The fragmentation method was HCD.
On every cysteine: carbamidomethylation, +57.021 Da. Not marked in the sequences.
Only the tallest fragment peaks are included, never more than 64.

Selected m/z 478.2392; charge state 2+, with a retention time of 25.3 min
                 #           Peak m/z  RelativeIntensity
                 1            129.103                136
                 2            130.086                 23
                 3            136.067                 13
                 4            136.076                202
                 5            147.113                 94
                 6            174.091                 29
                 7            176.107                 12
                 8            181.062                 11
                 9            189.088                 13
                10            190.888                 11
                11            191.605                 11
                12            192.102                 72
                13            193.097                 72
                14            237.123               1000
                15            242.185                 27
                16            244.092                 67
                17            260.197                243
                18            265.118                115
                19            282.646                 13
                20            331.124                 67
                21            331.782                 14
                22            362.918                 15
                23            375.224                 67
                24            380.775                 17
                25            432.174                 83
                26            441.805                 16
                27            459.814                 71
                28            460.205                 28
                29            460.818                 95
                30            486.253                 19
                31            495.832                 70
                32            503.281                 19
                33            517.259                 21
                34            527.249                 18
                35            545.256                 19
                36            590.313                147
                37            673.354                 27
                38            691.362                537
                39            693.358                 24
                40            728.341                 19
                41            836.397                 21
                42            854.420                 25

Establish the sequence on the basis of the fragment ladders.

The precursor m/z of 478.2392 at charge 2+ translates to a neutral mass of 954.464 Da.

y series | from C-terminus | start H2O + H+ (19.018):
y1 147.113: +128.095 = K
y2 260.197: +113.084 = L/I
y3 375.224: +115.027 = D
y4 503.281: +128.057 = Q
y5 590.313: +87.032 = S
y6 691.362: +101.049 = T
y7 854.420: +163.058 = Y
From the last y ion to the whole peptide (MH+): 101.05 = T

The peptide in the match is TYTSQDLK, at 954.466 Da by calculation. The masses do not tell L from I, so that choice is not read from the ladders.

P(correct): 99%
Matched peaks:
y1-18: 129.103
y1-17: 130.086
imm. Y: 136.076
y1: 147.113
int. TS: 189.088
a2: 237.123
y2-18: 242.185
int. QD: 244.092
y2: 260.197
b2: 265.118
int. SQD: 331.124
y3: 375.224
int. TSQD: 432.174
y4-17: 486.253
y4: 503.281
y5: 590.313
y6-18: 673.354
y6: 691.362
y7: 854.420